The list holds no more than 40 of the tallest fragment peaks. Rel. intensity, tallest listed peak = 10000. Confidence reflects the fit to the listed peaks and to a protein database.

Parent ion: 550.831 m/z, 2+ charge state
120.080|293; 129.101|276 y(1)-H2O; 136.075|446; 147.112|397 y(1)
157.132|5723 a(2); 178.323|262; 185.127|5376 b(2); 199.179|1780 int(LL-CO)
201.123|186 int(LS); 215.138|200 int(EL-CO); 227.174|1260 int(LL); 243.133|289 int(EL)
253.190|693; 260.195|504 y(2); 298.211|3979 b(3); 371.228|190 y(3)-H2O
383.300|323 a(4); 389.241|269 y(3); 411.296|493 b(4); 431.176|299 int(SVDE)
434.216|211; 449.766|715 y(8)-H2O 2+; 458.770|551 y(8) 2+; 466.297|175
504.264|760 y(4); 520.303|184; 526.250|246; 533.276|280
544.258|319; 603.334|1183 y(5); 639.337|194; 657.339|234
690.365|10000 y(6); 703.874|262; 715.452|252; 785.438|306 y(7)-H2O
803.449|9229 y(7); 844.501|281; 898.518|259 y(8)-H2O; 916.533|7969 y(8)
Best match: ALLLSVDELK
Conf.: 0.99
PTMs: none; Chemical formula: C50H89N11O16; Precursor neutral mass: 1099.647 Da; Termini: one end was not made by the enzyme

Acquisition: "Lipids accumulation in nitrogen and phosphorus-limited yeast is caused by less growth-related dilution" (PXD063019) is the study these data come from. Organisms in this study: Yarrowia lipolytica and Rhodotorula toruloides. Conditions of this sample: strain: IFO0880; material: cells; method: label-free data-dependent acquisition, Orbitrap Fusion Lumos. Enzyme used for proteolysis: trypsin. Precursor fragmentation: HCD.